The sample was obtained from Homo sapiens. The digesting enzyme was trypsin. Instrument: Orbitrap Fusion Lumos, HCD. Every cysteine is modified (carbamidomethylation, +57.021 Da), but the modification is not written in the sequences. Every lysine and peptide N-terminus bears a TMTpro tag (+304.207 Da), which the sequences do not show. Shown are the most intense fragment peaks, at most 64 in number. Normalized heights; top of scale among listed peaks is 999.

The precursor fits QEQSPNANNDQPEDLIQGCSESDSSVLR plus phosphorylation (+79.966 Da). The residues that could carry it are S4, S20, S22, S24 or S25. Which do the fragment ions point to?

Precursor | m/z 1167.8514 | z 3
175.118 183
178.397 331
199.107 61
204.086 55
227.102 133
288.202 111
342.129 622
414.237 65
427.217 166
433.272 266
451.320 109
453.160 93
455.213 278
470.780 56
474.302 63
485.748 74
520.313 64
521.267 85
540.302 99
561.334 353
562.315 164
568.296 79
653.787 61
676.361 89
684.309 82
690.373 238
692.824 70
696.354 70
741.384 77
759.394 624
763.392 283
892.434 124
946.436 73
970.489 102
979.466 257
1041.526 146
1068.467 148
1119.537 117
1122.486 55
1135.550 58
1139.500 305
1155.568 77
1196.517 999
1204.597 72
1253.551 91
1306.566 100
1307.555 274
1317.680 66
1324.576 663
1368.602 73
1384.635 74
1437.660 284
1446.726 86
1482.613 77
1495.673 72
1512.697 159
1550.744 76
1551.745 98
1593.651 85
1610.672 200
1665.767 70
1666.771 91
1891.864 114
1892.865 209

A fit to b(7) at 1139.500, y(11) at 1196.517 and y(12) at 1324.576 is obtained with S4 and not with S20. The ion evidence from b(7) at 1139.500, y(11) at 1196.517 and y(12) at 1324.576 matches a modified S4 and not a modification on S22. There is a fit between y(5) at 561.334, y(11) at 1196.517 and y(12) at 1324.576 and S4, and none between y(5) at 561.334, y(11) at 1196.517 and y(12) at 1324.576 and S24. QEQS[Phospho]PNANNDQPEDLIQGCSESDSSVLR, with S4 as the site.

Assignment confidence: confident, 99%
Peak assignments: 175.118 y(1), 199.107 int(PE-CO), 227.102 int(PE), 288.202 y(2), 342.129 int(PED), 433.272 b(1), 455.213 int(PEDL), 474.302 y(4), 561.334 y(5), 562.315 b(2), 568.296 int(PEDLI), 653.787 y(12)-H2O²⁺, 676.361 y(6), 690.373 b(3), 696.354 int(PEDLIQ), 759.394 b(4)-H3PO4, 763.392 y(7), 892.434 y(8), 946.436 y(17)²⁺, 970.489 b(6)-H3PO4, 979.466 y(9), 1041.526 b(7)-H3PO4, 1068.467 b(6), 1139.500 b(7), 1155.568 b(8)-H3PO4, 1196.517 y(11), 1253.551 b(8), 1306.566 y(12)-H2O, 1307.555 y(12)-NH3, 1324.576 y(12), 1384.635 b(10)-H3PO4, 1437.660 y(13), 1482.613 b(10), 1512.697 b(11)-H3PO4, 1550.744 y(14), 1551.745 y(14) iso1, 1593.651 b(11)-NH3, 1610.672 b(11), 1665.767 y(15), 1666.771 y(15) iso1, 1891.864 y(17), 1892.865 y(17) iso1